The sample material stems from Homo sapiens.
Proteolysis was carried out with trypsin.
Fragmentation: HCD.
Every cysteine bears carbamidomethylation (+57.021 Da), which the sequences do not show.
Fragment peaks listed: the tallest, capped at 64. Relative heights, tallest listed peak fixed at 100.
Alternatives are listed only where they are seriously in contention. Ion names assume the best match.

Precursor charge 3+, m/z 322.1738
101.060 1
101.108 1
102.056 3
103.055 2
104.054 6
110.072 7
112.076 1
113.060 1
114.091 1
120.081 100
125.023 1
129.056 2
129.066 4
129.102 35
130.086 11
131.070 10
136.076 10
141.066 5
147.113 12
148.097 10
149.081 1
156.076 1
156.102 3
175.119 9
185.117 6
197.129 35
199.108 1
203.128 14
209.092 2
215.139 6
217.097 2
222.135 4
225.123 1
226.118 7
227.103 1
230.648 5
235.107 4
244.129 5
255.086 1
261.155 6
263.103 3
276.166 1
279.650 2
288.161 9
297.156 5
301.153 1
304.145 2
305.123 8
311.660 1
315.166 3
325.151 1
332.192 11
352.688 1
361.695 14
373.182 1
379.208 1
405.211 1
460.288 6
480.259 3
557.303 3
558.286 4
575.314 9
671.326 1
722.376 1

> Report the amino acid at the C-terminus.
Lysine, symbol K.

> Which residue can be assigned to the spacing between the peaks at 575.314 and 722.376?
Gap: 147.062 | Match: phenylalanine (F) | Residue mass: 147.068

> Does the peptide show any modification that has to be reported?
No reportable modification.

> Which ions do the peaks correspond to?
immonium F at 120.081, y(1)-18 at 129.102, y(6)(2+) at 361.695, y(1) at 147.113, y(1)-17 at 130.086, y(3) at 332.192, y(5)(2+) at 288.161, y(5) at 575.314, a(2) at 215.139, y(4) at 460.288, y(2) at 261.155, y(4)(2+) at 230.648, y(2)-17 at 244.129, y(4)-17(2+) at 222.135, y(5)-17 at 558.286, internal-FD-28 at 235.107, a(1) at 102.056, y(3)-17 at 315.166, y(5)-18 at 557.303, internal-FD at 263.103, y(5)-17(2+) at 279.650, b(2)-18 at 225.123, immonium K at 101.108, y(6) at 722.376, b(6)(2+) at 352.688

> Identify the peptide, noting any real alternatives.
  ELFDKANK - very high, 99%

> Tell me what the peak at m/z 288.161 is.
m/z 288.161 = y(5)(2+); the last 5 residues (DKANK), charge 2+.

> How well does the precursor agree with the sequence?
Referenced to the computed m/z of 322.1748, the error is -3.1 ppm.

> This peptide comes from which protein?
Transmembrane protein 256 (TMEM256, Q8N2U0), residues 39 to 46.